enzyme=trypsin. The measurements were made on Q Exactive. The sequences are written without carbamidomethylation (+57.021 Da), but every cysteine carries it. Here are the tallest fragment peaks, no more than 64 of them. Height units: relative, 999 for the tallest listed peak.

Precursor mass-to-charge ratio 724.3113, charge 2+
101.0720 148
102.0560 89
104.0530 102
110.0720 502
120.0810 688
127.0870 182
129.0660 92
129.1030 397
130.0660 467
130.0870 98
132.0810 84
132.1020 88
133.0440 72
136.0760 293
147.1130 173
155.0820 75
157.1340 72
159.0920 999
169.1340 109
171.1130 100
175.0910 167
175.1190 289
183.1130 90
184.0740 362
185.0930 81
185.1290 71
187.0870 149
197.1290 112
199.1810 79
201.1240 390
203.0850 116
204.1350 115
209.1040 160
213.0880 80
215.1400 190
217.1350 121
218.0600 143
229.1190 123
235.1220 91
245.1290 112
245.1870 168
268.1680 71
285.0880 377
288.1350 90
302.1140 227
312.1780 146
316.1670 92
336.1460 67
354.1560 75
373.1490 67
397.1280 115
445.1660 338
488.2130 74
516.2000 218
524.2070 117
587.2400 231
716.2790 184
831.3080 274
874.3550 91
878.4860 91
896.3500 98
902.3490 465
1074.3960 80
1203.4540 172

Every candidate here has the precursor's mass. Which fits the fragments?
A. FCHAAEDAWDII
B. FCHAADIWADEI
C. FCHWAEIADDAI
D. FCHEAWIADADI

A, i.e. FCHAAEDAWDII. b and y ions matched to peaks: 9 for A, 4 for B, 3 for C and 3 for D.

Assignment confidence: probable
Peak assignments:
| m/z | ion |
|---|---|
| 102.0560 | E immonium |
| 110.0720 | H immonium |
| 120.0810 | F immonium |
| 132.1020 | y1 |
| 133.0440 | C(cam) immonium |
| 159.0920 | W immonium |
| 245.1870 | y2 |
| 373.1490 | int DAW |
| 445.1660 | b3 |
| 516.2000 | b4 |
| 587.2400 | b5 |
| 716.2790 | b6 |
| 831.3080 | b7 |
| 874.3550 | a8 |
| 902.3490 | b8 |
| 1203.4540 | b10 |